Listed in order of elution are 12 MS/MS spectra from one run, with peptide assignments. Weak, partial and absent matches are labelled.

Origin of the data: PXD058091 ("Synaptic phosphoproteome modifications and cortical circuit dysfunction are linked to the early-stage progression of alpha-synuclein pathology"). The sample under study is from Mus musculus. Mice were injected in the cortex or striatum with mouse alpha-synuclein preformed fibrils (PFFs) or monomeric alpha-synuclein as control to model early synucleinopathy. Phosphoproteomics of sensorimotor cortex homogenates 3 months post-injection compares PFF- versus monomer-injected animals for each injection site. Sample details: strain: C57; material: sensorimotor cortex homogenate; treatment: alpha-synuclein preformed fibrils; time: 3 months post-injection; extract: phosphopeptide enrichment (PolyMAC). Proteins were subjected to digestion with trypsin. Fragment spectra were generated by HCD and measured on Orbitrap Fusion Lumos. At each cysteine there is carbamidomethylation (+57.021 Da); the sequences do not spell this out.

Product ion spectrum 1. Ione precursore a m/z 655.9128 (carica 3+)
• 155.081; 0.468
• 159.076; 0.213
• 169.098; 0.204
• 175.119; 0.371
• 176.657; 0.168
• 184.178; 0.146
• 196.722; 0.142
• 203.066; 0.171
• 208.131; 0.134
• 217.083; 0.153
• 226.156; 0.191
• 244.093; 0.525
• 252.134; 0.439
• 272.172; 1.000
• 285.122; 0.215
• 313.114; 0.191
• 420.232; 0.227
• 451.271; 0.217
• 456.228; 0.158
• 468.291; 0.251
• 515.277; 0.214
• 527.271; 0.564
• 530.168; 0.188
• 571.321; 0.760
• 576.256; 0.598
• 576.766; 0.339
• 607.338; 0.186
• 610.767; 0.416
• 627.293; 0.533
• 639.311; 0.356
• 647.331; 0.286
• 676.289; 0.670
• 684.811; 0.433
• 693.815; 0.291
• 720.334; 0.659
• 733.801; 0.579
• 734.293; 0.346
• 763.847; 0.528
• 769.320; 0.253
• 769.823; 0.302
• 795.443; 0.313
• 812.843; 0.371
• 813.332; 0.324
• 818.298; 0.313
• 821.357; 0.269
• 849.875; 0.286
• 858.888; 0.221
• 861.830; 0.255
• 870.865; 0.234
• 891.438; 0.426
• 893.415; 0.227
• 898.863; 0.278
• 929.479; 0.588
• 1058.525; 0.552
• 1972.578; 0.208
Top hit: AGDSADMS(ph)PCRS(ph)PTTPR (0.98)
Cleavages seen: 5 of 16
Fragment assignments: y1 at 175.12 | b3 at 244.09 | y2 at 272.17 | b4-H2O at 313.11 | y9-H3PO4(2+) at 527.27 | y5 at 571.32 | y9(2+) at 576.26 | y10-H3PO4(2+) at 610.77 | y11-H3PO4(2+) at 676.29 | y12-H3PO4(2+) at 733.80 | y13-H3PO4(2+) at 769.32 | y13-H3PO4(2+) 13C at 769.82 | y14(2+) at 861.83 | y16-H3PO4(2+) at 898.86

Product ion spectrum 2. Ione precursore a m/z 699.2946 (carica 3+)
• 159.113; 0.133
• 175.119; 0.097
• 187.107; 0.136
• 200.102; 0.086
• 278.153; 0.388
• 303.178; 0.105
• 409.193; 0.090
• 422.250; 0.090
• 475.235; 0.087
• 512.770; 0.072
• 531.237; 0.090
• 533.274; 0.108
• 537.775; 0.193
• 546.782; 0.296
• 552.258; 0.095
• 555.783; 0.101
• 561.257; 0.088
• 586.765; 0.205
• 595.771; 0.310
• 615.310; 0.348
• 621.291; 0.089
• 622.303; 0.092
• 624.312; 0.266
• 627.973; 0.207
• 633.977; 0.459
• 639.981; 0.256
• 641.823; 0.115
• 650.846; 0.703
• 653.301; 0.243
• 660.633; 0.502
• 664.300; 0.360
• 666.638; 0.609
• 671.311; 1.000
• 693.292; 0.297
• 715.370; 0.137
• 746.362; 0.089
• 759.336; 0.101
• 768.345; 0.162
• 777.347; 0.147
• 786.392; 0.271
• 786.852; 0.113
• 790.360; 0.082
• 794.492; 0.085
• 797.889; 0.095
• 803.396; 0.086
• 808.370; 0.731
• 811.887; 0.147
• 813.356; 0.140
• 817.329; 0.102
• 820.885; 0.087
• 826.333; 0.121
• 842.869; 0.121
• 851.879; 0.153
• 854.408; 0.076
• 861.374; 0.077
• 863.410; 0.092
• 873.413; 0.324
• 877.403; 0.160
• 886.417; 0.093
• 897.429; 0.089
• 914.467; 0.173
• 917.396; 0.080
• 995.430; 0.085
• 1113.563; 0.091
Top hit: ENRTST(ph)PVRS(ph)PGGSTMMK (0.50); or ENRTS(ph)TPVRS(ph)PGGSTMMK (0.20); or ENRT(ph)STPVRS(ph)PGGSTMMK (0.10); or something else (0.20)
The peaks do not settle the modification site.
Fragment assignments for the first candidate: y2 at 278.15 | y3 at 409.19 | b9-H2O(2+) at 552.26 | b9(2+) at 561.26 | b10-H3PO4(2+) at 595.77 | y12-H3PO4(2+) at 615.31 | y12(2+) at 664.30 | p-H3PO4(3+) at 666.64 | b6-H3PO4 at 671.31 | b11(2+) at 693.29 | y8-H2O at 790.36 | y8 at 808.37

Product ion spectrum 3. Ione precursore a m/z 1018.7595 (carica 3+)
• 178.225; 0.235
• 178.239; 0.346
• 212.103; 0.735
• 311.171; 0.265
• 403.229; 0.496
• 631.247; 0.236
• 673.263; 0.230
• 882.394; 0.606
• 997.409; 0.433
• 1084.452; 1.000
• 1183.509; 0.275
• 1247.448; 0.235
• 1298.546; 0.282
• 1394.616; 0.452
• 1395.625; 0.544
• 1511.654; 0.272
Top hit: QET(ph)PDHPKEGASSSEPNVSDYNSDNAAK (0.25); or QETPDHPKEGASS(ph)SEPNVSDYNSDNAAK (0.10); or QETPDHPKEGAS(ph)SSEPNVSDYNSDNAAK (0.10); or QETPDHPKEGASSS(ph)EPNVSDYNSDNAAK (0.10); or something else (0.45)
The peaks do not settle the modification site.
Fragment assignments for the first candidate: internal PN at 212.10 | internal PNV at 311.17 | y4 at 403.23 | y8 at 882.39 | y10 at 1084.45 | y13 at 1394.62 | y13 13C at 1395.63

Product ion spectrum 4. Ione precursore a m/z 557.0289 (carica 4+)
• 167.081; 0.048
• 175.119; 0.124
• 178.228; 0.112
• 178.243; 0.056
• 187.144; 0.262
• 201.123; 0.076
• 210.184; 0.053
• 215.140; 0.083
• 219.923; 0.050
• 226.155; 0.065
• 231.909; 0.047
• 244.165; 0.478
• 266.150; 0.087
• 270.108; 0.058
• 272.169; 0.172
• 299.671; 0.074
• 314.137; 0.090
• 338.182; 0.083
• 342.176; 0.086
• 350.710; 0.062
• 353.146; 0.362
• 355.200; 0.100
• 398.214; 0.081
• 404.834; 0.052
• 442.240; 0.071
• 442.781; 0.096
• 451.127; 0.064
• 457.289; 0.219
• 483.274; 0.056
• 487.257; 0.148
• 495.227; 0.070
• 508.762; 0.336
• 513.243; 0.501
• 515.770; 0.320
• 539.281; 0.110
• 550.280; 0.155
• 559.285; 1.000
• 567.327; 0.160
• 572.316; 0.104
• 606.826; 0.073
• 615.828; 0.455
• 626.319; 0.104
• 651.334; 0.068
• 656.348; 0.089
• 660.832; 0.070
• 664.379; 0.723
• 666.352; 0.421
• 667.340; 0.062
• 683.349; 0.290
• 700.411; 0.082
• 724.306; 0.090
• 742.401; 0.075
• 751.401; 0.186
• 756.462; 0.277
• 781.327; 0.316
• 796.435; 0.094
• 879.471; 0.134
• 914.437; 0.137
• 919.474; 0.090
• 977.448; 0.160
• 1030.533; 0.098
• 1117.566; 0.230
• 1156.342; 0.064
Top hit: REGS(ph)TLGLTISGGTDKDGKPR (0.85); or REGST(ph)LGLTISGGTDKDGKPR (0.15)
The peaks do not settle the modification site.
Cleavages seen: 12 of 20
Fragment assignments for the first candidate: y1 at 175.12 | internal TL-CO at 187.14 | internal IS at 201.12 | internal TL at 215.14 | internal KP at 226.16 | y2 at 272.17 | b7-H3PO4(2+) at 342.18 | y6(2+) at 350.71 | y4 at 457.29 | y9(2+) at 487.26 | b5-H3PO4 at 513.24 | y10(2+) at 515.77 | y11-H2O(2+) at 550.28 | y11(2+) at 559.29 | y5 at 572.32 | y12-H2O(2+) at 606.83 | y12(2+) at 615.83 | b6-H3PO4 at 626.32 | y13(2+) at 666.35 | b7-H3PO4 at 683.35 | y6 at 700.41 | b6 at 724.31 | y15-H2O(2+) at 742.40 | y15(2+) at 751.40 | b7 at 781.33 | b8-H3PO4 at 796.44 | b9-H2O at 977.45 | y10 at 1030.53 | y11 at 1117.57

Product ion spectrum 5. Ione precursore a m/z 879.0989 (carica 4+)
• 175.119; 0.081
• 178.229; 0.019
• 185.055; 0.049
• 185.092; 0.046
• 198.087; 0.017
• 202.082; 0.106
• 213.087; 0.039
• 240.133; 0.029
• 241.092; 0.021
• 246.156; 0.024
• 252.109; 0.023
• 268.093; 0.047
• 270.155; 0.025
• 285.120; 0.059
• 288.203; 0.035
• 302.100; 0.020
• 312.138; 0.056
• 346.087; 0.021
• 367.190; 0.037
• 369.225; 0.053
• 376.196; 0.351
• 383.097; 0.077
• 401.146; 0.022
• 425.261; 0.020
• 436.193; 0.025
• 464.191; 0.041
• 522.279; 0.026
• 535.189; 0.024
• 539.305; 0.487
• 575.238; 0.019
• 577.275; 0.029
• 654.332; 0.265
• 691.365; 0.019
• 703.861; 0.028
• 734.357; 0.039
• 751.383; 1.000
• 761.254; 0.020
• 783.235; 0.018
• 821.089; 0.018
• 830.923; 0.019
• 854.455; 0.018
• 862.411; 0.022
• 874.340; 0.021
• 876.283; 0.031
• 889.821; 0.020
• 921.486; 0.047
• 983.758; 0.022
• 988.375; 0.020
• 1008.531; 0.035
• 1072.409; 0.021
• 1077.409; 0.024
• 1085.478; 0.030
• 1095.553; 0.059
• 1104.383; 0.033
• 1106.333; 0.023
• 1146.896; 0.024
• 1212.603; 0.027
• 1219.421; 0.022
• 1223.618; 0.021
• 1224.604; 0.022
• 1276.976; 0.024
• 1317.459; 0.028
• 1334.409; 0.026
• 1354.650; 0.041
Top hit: SNT(ph)PMGDKDDDDDDDADEKMQSSGIPDGGHIR (0.90)
Cleavages seen: 14 of 31
Fragment assignments: y1 at 175.12 | b2-NH3 at 185.06 | internal PD-CO at 185.09 | b2 at 202.08 | internal PD at 213.09 | internal GGH at 252.11 | y5(2+) at 270.16 | b3-H3PO4 at 285.12 | y2 at 288.20 | internal DDA at 302.10 | internal DDD at 346.09 | y7-H2O(2+) at 367.19 | y7(2+) at 376.20 | b3 at 383.10 | internal PMGD at 401.15 | y3 at 425.26 | internal PDGGH at 464.19 | y5-NH3 at 522.28 | y5 at 539.31 | internal PDGGHI at 577.28 | y6 at 654.33 | y7-NH3 at 734.36 | y7 at 751.38 | b7 at 783.24 | y9 at 921.49 | y10 at 1008.53 | y11 at 1095.55 | y12 at 1223.62 | y13 at 1354.65

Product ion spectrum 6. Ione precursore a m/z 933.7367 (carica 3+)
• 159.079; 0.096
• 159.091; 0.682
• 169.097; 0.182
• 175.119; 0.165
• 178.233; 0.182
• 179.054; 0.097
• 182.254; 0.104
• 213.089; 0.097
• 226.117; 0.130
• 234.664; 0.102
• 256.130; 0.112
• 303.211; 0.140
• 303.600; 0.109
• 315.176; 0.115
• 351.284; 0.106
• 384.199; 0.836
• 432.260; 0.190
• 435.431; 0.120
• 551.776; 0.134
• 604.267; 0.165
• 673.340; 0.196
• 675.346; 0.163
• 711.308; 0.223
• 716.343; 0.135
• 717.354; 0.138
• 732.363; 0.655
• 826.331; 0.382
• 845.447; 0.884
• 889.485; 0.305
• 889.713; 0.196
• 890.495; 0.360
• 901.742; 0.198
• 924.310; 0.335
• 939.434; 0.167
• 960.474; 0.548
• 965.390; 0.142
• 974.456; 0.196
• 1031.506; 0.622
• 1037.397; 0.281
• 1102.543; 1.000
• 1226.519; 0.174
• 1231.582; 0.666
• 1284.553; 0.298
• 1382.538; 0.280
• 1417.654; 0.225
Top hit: RSAS(ph)PDDDLGSSNWEAADLGNEERK (0.95)
Cleavages seen: 13 of 24
Fragment assignments: imm(W) at 159.09 | internal PD at 213.09 | y2 at 303.21 | b3 at 315.18 | b4-H3PO4 at 384.20 | y3 at 432.26 | y10(2+) at 551.78 | y5 at 675.35 | b7-H3PO4 at 711.31 | y6 at 732.36 | b8-H3PO4 at 826.33 | y7 at 845.45 | b8 at 924.31 | b9-H3PO4 at 939.43 | y8 at 960.47 | y9 at 1031.51 | b9 at 1037.40 | y10 at 1102.54 | y11 at 1231.58 | b13-H3PO4 at 1284.55 | b13 at 1382.54 | y12 at 1417.65

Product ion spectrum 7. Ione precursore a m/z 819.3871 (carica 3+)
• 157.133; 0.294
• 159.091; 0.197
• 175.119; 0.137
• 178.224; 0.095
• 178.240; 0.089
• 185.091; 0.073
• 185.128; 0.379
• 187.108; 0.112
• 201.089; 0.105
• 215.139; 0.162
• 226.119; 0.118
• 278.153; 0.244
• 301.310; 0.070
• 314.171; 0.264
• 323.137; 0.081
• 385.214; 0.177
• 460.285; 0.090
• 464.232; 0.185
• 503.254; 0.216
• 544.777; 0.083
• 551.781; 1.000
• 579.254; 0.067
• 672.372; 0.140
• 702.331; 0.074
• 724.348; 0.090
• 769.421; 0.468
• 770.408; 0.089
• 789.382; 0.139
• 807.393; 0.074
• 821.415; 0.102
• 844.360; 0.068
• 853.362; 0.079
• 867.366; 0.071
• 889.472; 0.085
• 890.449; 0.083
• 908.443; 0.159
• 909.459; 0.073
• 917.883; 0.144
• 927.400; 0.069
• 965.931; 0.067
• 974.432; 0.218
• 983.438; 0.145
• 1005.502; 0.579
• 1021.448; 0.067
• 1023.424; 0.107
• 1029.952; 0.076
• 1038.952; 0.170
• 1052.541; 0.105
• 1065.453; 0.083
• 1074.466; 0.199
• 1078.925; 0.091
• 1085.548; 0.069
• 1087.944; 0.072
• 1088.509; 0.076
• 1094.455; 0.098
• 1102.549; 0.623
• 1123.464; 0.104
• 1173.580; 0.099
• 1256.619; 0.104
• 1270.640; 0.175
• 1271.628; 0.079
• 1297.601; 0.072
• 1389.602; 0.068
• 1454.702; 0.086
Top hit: GPES(ph)PQKTPPSPAPPSFEEQLR (0.40); or GPESPQKT(ph)PPSPAPPSFEEQLR (0.30); or GPESPQKTPPS(ph)PAPPSFEEQLR (0.20)
The peaks do not settle the modification site.
Fragment assignments for the first candidate: y1 at 175.12 | y8(2+) at 503.25 | b11-H3PO4(2+) at 544.78 | y9(2+) at 551.78 | b8-H3PO4 at 807.39 | y6 at 821.42 | y7-H2O at 890.45 | y7 at 908.44 | y8 at 1005.50 | y9 at 1102.55 | y10 at 1173.58 | b13-H3PO4 at 1256.62 | y11 at 1270.64

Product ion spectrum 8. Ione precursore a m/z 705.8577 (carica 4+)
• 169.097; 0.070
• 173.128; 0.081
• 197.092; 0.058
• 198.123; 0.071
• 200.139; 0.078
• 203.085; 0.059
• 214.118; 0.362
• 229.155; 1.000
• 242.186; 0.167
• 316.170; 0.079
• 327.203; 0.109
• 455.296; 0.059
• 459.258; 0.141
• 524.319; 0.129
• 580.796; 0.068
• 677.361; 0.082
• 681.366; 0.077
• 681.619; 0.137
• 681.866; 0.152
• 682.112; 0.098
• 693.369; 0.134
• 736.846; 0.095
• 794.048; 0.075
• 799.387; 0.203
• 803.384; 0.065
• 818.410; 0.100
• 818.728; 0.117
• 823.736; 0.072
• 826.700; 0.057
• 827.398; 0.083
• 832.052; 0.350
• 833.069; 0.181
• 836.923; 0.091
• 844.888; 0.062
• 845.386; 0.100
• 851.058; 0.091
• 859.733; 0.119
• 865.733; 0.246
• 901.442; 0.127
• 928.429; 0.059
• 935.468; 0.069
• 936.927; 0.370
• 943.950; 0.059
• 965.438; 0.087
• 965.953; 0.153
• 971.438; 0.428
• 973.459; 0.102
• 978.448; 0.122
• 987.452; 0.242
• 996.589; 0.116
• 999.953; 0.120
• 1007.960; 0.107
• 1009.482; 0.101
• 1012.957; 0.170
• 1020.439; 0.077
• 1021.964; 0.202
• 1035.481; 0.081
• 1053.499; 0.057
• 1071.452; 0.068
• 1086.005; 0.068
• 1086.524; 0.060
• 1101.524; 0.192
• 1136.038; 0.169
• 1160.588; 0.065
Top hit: S(ph)ISKDSLASNIIHLTPQNQPHPSAGK (0.35); or SISKDSLASNIIHLT(ph)PQNQPHPSAGK (0.10); or SISKDS(ph)LASNIIHLTPQNQPHPSAGK (0.05); or SISKDSLAS(ph)NIIHLTPQNQPHPSAGK (0.05); or something else (0.45)
The peaks do not settle the modification site.
Fragment assignments for the first candidate: y5 at 459.26 | y11(2+) at 580.80 | p-H3PO4(4+) at 681.37 | p-H3PO4(4+) 13C at 681.62 | p-H3PO4(4+) 13C2 at 681.87 | p-H3PO4(4+) 13C3 at 682.11 | y7 at 693.37 | y9 at 935.47 | y11 at 1160.59

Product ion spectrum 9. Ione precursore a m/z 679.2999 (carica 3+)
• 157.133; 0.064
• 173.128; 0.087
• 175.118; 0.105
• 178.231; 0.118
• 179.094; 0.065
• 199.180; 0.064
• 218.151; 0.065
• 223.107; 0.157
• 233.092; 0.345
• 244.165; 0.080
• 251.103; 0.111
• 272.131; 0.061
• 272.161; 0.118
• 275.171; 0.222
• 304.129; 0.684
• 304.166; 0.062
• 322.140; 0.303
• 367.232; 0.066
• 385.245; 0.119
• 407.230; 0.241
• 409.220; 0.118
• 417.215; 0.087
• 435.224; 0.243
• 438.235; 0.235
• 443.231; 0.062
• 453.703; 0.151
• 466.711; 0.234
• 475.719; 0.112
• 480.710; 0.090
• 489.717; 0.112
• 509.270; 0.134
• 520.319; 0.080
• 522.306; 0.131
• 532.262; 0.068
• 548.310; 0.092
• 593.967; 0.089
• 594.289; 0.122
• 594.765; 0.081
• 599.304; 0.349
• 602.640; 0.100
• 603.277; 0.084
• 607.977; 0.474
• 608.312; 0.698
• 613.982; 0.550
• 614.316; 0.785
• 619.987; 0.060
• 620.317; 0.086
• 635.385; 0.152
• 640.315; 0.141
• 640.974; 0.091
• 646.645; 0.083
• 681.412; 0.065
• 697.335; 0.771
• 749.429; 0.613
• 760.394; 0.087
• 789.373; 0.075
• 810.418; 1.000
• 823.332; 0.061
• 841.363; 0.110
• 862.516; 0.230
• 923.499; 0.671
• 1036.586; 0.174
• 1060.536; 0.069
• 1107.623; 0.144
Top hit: RDQAT(ph)SMS(ph)HINLLFSR (0.45); or RDQATS(ph)MS(ph)HINLLFSR (0.30); or RDQAT(ph)S(ph)MSHINLLFSR (0.15)
The peaks do not settle the modification site.
Fragment assignments for the first candidate: y1 at 175.12 | b2 at 272.13 | y3 at 409.22 | y4 at 522.31 | y5 at 635.39 | y10-H2O(2+) at 640.32 | p-H3PO4(3+) at 646.65 | y6 at 749.43 | y7 at 862.52
Likely also present: YSALIIGMAYGAK/2 at m/z 679.36, with y2 at 218.15 | b2 at 251.10 | y3 at 275.17 | b3 at 322.14 | b4 at 435.22 | y4 at 438.24 | y5 at 509.27 | b5 at 548.31 | y7 at 697.34 | y8 at 810.42 | y9 at 923.50 | y10 at 1036.59 | y11 at 1107.62

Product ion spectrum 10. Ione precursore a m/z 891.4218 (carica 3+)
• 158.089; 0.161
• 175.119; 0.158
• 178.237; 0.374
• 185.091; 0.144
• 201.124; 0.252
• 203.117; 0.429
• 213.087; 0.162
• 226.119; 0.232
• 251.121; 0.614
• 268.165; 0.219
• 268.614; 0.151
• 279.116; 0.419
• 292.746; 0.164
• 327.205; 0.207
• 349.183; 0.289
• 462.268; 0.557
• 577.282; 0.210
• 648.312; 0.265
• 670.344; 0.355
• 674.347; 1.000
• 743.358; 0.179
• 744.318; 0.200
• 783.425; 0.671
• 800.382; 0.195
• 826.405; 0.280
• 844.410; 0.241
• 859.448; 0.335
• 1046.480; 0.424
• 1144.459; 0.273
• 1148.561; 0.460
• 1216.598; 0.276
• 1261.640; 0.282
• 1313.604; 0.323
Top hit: FMVTPTKIDDIPGLSDTS(ph)PDLSSR (0.85); or something else (0.15)
Cleavages seen: 8 of 23
Fragment assignments: y1-NH3 at 158.09 | y1 at 175.12 | internal PD-CO at 185.09 | internal VT at 201.12 | internal PD at 213.09 | a2 at 251.12 | internal IPG at 268.17 | b2 at 279.12 | internal PTK at 327.21 | y3 at 349.18 | y4 at 462.27 | internal PTKIDD at 670.34 | y6 at 674.35 | y7-H3PO4 at 743.36 | y8-H3PO4 at 844.41 | y10-H3PO4 at 1046.48 | y10 at 1144.46 | b10 at 1148.56 | y12-H3PO4 at 1216.60 | b11 at 1261.64

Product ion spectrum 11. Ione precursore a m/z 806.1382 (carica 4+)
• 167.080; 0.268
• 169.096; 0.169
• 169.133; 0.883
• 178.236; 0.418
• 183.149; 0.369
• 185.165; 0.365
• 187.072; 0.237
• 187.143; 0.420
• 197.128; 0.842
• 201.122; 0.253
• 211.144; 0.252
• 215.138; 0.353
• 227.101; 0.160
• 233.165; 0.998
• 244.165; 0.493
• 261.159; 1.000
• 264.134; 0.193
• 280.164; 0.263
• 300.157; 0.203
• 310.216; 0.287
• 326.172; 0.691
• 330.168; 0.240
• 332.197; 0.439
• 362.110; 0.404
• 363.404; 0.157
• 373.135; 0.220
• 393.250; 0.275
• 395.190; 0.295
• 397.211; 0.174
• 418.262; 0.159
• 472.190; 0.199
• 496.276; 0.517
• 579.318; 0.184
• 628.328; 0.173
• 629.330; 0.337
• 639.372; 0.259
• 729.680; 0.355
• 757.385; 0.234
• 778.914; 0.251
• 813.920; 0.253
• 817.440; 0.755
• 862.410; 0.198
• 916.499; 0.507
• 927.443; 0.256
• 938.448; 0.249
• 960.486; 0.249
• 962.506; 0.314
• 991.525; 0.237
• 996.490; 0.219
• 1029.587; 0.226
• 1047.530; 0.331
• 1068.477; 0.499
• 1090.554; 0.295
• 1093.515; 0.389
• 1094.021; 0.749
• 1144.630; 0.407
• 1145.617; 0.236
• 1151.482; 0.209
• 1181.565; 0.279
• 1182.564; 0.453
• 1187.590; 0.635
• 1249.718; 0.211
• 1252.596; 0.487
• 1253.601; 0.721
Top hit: ADLPVITIDPAS(ph)PQS(ph)PESVDLVNEELKGK (0.85); or something else (0.15)
Cleavages seen: 10 of 28
Fragment assignments: b2 at 187.07 | b3 at 300.16 | b4 at 397.21 | b5 at 496.28 | y14(2+) at 778.91 | y7 at 817.44 | y15(2+) at 862.41 | y8 at 916.50 | y9 at 1029.59 | y20-H3PO4(2+) at 1093.52 | y20-H3PO4(2+) 13C at 1094.02 | y10 at 1144.63

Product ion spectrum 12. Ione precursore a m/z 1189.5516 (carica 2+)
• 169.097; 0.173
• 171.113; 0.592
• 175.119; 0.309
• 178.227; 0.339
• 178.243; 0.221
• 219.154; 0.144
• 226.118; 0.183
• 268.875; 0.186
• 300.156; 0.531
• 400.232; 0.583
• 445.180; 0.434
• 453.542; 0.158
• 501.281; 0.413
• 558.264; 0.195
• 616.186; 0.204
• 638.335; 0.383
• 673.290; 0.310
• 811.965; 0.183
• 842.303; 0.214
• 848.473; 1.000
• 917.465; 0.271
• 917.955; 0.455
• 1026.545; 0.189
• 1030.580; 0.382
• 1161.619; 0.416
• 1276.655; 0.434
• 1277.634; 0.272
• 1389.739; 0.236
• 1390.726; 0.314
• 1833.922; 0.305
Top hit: GLEFPMTDLDMLS(ph)PIHTPQR (0.99)
Cleavages seen: 7 of 19
Fragment assignments: b2 at 171.11 | y1 at 175.12 | internal PQ at 226.12 | b3 at 300.16 | y3 at 400.23 | y4 at 501.28 | y5 at 638.34 | internal PMTDLD at 673.29 | y7 at 848.47 | y16-H3PO4(2+) at 917.47 | y9-H3PO4 at 1030.58 | y10-H3PO4 at 1161.62 | y11-H3PO4 at 1276.66 | y12-H3PO4 at 1389.74 | y16-H3PO4 at 1833.92